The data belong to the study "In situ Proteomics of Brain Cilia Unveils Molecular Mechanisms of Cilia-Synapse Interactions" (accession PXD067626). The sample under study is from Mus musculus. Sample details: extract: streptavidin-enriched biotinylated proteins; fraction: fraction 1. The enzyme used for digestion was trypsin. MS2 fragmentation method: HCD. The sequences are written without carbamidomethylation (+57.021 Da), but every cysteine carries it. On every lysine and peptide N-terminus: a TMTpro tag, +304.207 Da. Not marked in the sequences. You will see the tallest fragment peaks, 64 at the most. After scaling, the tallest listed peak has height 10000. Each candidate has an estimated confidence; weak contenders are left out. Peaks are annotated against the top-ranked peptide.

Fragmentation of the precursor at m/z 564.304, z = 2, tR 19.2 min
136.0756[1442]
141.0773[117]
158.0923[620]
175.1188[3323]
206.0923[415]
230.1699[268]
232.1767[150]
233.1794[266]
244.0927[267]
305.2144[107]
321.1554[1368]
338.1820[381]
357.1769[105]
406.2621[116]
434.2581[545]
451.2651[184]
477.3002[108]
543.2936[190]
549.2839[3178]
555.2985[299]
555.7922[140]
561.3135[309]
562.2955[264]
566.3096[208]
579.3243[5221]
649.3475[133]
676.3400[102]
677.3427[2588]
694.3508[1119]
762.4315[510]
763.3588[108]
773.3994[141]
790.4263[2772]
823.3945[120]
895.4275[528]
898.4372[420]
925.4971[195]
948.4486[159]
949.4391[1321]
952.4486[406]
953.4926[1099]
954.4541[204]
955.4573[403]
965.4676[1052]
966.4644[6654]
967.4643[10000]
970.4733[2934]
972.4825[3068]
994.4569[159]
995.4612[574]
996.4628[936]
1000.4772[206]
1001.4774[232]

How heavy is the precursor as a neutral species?
1126.593 Da, calculated as (m/z − 1.00728) × 2.

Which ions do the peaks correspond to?
175.1188 [y1 +R] | 338.1820 [y2 +Y] | 451.2651 [y3 +I] | 579.3243 [y5 +AG] | 694.3508 [y6 +D] | 434.2581 [b1 +E] | 549.2839 [b2 +D] | 677.3427 [b4 +AG] | 790.4263 [b5 +I] | 953.4926 [b6 +Y] | 158.0923 [y1-NH3] | 321.1554 [y2-NH3] | 562.2955 [y5-NH3] | 676.3400 [y6-H2O] | 406.2621 [a1] | 649.3475 [a4] | 762.4315 [a5] | 925.4971 [a6] | 555.2985 [prec-H2O++] | 555.7922 [prec-NH3++] | 244.0927 [internal DAG] | 357.1769 [internal DAGI] | 136.0756 [immonium Y] | 305.2144 [whole tag]

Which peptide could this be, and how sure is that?
EDAGIYR
Reliability: 0.95
Close rivals: nothing close

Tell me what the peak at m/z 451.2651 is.
The peak at m/z 451.2651 is the ion y3, which here means the last 3 residues (IYR), charge 1+.

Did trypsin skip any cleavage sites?
No, none.